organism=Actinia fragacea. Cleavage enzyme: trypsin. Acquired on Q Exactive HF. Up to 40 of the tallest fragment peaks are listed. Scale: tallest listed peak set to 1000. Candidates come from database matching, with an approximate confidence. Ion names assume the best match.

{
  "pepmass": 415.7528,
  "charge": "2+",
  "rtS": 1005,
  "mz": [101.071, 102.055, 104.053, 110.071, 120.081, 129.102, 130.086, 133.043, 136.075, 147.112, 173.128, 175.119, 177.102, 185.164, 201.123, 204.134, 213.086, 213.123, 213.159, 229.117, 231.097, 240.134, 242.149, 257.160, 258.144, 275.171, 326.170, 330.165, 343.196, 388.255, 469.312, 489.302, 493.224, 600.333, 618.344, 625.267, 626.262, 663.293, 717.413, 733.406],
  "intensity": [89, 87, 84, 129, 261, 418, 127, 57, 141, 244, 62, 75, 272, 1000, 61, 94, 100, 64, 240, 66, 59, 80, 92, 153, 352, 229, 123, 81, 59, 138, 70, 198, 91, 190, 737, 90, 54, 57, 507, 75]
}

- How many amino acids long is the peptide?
  Its length is 7 residues.

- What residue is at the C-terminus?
  Lysine [K].

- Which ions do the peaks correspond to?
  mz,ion
147.112,y1 +K
275.171,y2 +Q
388.255,y3 +L
489.302,y4 +T
618.344,y5 +E
717.413,y6 +V
213.159,b2 +IV
129.102,y1-18
130.086,y1-17
257.160,y2-18
258.144,y2-17
600.333,y5-18
185.164,a2
201.123,int(VE-28)
213.086,int(ET-18)
229.117,int(VE)
231.097,int(ET)
242.149,int(LQ)
330.165,int(VET)
343.196,int(TLQ)
101.071,imm(Q)
102.055,imm(E)

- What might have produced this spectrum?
  IVETLQK
ID confidence: very likely, 95%